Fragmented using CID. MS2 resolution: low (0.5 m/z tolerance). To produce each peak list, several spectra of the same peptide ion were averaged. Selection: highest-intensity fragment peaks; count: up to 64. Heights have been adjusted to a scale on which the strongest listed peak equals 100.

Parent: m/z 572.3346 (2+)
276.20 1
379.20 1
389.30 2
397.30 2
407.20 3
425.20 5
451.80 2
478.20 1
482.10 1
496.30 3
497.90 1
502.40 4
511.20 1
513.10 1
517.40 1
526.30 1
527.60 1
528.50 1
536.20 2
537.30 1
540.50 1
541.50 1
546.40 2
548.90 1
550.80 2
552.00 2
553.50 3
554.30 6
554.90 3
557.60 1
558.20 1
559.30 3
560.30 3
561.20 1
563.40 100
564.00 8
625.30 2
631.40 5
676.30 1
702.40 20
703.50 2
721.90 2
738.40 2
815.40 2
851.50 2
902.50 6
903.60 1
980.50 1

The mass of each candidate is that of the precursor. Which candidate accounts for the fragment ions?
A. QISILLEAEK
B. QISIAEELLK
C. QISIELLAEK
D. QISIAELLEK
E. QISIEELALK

D, i.e. QISIAELLEK.

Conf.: 99%
What each peak is:
502.40 y4
631.40 y5
702.40 y6
902.50 y8
425.20 b4-17
496.30 b5-17
625.30 b6-17
738.40 b7-17
851.50 b8-17
563.40 precursor-18^2+
703.50 y6 isotope
903.60 y8 isotope